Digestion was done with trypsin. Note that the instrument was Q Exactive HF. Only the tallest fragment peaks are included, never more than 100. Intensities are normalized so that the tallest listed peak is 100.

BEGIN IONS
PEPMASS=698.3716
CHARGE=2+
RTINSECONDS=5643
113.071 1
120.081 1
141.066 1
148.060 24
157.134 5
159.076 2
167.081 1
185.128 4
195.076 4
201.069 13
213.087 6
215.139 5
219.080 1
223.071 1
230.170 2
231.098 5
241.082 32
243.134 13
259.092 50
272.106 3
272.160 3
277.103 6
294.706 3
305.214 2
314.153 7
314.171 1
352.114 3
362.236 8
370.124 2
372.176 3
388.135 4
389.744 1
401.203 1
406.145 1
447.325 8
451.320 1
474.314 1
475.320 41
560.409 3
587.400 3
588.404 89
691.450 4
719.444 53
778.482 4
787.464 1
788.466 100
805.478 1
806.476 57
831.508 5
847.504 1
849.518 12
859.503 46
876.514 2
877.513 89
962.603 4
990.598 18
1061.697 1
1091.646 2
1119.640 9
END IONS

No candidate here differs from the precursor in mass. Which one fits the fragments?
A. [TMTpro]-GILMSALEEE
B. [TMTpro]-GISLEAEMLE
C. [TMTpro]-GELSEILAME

Answer: A, [TMTpro]-GILMSALEEE.

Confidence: confident
Peak labels:
- int. SA-H2O, 141.066
- y1, 148.060
- int. AL-CO, 157.134
- int. SA, 159.076
- int. AL, 185.128
- int. MS-H2O, 201.069
- int. LE-CO, 215.139
- int. MS, 219.080
- int. LE, 243.134
- y2-H2O, 259.092
- int. SAL, 272.160
- y2, 277.103
- whole tag, 305.214
- int. ALE, 314.171
- b1, 362.236
- int. LEE, 372.176
- y3-H2O, 388.135
- int. SALE, 401.203
- y3, 406.145
- a2, 447.325
- b2, 475.320
- a3, 560.409
- b3, 588.404
- a4, 691.450
- b4, 719.444
- a5, 778.482
- b5-H2O, 788.466
- b5, 806.476
- a6, 849.518
- b6-H2O, 859.503
- b6, 877.513
- a7, 962.603
- b7, 990.598
- a8, 1091.646
- b8, 1119.640